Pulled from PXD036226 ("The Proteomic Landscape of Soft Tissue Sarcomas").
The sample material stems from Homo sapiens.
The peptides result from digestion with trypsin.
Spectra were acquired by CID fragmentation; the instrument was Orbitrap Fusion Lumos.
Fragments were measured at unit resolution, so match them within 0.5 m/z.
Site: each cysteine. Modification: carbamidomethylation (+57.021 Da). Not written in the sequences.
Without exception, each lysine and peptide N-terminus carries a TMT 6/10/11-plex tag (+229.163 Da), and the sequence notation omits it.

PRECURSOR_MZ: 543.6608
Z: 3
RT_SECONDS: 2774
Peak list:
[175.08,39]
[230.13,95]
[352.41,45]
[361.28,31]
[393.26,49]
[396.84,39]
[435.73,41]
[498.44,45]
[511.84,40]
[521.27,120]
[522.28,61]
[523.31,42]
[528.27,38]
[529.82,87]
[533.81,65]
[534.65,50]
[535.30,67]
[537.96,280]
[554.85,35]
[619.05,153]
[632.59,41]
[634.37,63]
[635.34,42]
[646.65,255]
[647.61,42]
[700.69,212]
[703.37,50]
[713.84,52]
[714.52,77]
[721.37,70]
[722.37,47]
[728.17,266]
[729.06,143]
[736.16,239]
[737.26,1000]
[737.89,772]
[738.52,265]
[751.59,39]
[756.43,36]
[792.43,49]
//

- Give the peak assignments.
    175.08 y1
  361.28 b4^2+
  393.26 b1
  498.44 y6^2+
  521.27 b2
  537.96 prec-18^3+
  554.85 y7^2+
  619.05 y8^2+
  634.37 b3
  646.65 b7^2+
  703.37 b4-18
  721.37 b4
  728.17 b8^2+

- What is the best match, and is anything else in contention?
    YQISVNKYR [99%]

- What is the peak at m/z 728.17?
  The signal at m/z 728.17 is annotated b8^2+: the first 8 residues (YQISVNKY), charge 2+.